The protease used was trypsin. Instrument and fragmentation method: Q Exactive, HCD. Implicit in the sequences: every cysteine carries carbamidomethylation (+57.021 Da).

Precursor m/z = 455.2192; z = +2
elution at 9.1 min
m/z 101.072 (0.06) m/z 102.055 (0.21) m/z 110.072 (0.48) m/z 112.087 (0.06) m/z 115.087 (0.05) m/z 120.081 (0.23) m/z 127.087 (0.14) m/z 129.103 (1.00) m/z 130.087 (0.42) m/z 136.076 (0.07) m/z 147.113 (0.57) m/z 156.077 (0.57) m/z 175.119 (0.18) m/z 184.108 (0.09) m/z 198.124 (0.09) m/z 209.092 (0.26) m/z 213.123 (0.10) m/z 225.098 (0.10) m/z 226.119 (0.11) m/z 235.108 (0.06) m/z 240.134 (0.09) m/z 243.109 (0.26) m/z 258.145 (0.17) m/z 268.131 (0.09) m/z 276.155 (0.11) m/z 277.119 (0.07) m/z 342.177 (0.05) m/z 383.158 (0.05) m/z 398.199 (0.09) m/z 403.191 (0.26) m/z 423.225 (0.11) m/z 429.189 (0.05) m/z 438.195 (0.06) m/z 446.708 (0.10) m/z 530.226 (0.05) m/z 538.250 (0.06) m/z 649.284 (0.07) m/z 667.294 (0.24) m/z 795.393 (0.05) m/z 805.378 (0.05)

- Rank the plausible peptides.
  NKEDFEK, probability 99%

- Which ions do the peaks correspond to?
  147.113 y1+, 276.155 y2+, 423.225 y3+, 538.250 y4+, 667.294 y5+, 795.393 y6+, 398.199 y6++, 129.103 y1-H2O+, 130.087 y1-NH3+, 258.145 y2-H2O+, 649.284 y5-H2O+, 226.119 b2-NH3+, 235.108 b4-H2O++, 446.708 precursor-NH3++, 102.055 imm E, 120.081 imm F

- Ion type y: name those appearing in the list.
  y1, y2, y3, y4, y5 and y6.

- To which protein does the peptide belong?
  U2 snRNP-associated SURP motif-containing protein (U2SURP, O15042), residues 404 to 410.

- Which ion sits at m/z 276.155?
  m/z 276.155 represents y2+, namely the last 2 residues (EK), charge 1+.

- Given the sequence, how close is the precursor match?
  The expected m/z is 455.2193, making the error -0.1 ppm.